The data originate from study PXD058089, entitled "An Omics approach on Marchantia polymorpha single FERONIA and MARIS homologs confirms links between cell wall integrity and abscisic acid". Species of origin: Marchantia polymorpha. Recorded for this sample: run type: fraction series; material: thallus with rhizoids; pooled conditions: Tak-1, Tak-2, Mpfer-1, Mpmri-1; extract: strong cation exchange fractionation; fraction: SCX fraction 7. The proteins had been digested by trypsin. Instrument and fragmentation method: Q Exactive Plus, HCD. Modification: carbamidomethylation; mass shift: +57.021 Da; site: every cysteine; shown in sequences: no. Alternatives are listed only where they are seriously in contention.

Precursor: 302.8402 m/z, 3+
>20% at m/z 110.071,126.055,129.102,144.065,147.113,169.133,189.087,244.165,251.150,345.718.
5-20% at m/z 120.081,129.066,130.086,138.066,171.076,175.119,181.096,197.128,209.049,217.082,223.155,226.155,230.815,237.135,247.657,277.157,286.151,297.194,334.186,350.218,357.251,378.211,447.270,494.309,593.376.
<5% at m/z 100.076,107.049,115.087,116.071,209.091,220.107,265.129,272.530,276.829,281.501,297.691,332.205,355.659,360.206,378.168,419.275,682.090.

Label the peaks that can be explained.
Imm-H 110.071 | y1-H2O 129.102 | y1-NH3 130.086 | y1 147.113 | a2 189.087 | b2 217.082 | y2-H2O 226.155 | y6+++ 230.815 | y2 244.165 | y4++ 247.657 | y5++ 297.194 | int PVH 334.186 | y6++ 345.718 | int VHL 350.218 | y3 357.251 | int PVHL 447.270 | y4 494.309 | y5 593.376

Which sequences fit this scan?
1. DTPVHLPK (prob. 99%)